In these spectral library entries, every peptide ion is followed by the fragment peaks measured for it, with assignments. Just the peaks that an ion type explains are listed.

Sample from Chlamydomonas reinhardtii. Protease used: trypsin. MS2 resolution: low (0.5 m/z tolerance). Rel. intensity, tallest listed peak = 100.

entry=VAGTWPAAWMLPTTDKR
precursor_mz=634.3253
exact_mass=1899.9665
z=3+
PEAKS
mz = 303.26 | y = 4 | ann = y2
mz = 329.14 | y = 4 | ann = b4
mz = 497.24 | y = 7 | ann = b5-H2O
mz = 515.29 | y = 5 | ann = b5
mz = 516.29 | y = 2 | ann = b5 isotope
mz = 525.11 | y = 4 | ann = y13+++
mz = 527.46 | y = 14 | ann = b10-H2O++
mz = 571.86 | y = 17 | ann = y15-H2O+++
mz = 595.59 | y = 9 | ann = y16-H2O+++
mz = 694.14 | y = 55 | ann = y12++
mz = 717.40 | y = 4 | ann = y6
mz = 754.39 | y = 6 | ann = b8
mz = 755.45 | y = 3 | ann = b8 isotope
mz = 787.14 | y = 33 | ann = y13++
mz = 837.68 | y = 8 | ann = y14++
mz = 857.18 | y = 14 | ann = y15-H2O++
mz = 866.24 | y = 100 | ann = y15++
mz = 901.78 | y = 18 | ann = y16++
mz = 940.50 | y = 17 | ann = b9
mz = 941.49 | y = 7 | ann = b9 isotope
mz = 1053.64 | y = 10 | ann = b10-H2O
mz = 1054.59 | y = 6 | ann = b10-H2O isotope
Confidence in the match: 99%